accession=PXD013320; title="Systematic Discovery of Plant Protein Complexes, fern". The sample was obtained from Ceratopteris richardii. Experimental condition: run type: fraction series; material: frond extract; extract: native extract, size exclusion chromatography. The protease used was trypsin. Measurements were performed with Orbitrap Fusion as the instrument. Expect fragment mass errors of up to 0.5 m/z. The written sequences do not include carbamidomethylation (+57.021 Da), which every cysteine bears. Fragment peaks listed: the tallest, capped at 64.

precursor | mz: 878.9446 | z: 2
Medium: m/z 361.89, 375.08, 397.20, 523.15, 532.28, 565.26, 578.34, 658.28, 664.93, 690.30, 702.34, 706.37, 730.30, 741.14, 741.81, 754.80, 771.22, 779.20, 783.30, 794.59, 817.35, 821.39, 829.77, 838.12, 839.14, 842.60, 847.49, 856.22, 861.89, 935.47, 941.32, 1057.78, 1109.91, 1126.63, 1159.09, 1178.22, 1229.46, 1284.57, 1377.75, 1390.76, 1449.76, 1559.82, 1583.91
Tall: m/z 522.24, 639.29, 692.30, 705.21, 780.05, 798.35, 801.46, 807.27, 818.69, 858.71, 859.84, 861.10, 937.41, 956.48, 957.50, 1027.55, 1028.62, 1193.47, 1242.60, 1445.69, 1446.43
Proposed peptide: VVIGM[Oxidation]DVAASEFFVEK (prob. 99%)
Mods: oxidation on M5
Elemental formula: C80H125N17O25S
Monoisotopic mass: 1755.8753 Da
Precursor mass error: -0.4 ppm
Explained intensity: 26%
Interpreted peaks: 522.24 y4; 798.35 y6; 956.48 y8; 1027.55 y9; 1126.63 y10; 1445.69 y13; 780.05 y14^2; 730.30 b7; 801.46 b8; 702.34 a7; 523.15 y4 M+1